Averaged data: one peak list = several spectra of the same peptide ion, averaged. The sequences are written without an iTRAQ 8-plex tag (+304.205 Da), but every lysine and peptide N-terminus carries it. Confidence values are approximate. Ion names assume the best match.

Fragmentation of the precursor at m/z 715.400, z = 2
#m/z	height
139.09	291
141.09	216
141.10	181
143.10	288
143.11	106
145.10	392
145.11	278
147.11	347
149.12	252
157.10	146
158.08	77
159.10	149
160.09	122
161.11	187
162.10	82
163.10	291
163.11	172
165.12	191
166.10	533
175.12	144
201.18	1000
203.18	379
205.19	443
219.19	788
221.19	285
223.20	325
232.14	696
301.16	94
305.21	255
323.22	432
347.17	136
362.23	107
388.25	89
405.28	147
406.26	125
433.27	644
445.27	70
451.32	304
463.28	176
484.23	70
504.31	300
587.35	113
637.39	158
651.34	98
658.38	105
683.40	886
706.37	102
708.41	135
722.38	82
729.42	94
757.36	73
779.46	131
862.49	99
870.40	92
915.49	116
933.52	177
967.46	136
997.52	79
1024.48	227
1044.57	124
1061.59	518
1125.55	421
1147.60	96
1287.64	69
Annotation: whole tag 305.21 | a1 405.28 | b1 433.27 | y1 451.32 | b2 504.31 | b3-CH4SO 587.35 | y3 637.39 | b3 651.34 | b4-CH4SO 658.38 | p-CH4SO^2 683.40 | p-H2O^2 706.37 | y4 708.41 | b4 722.38 | b5-CH4SO 729.42 | y5 779.46 | y6-CH4SO 862.49 | b7-CH4SO 915.49 | y7-CH4SO 933.52 | y7 997.52
Possible identities: {"QAM(+15.99)AAGEK": 0.90}
Mods: oxidation on M3
Chemical formula: C46[13C]14H104N16[15N]2O19S
Calculated mass: 1428.7856 Da
Share of listed intensity explained: 26%
Backbone bonds with an ion: 6 of 7
From protein: 2-oxoglutarate dehydrogenase E1 component (sucA, P0AFG3)
Protein positions: 582-589
Organism: Escherichia coli
Order not fixed by the main ion series: G6-E7

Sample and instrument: The sample originates from Escherichia coli. Method used for fragmentation: HCD.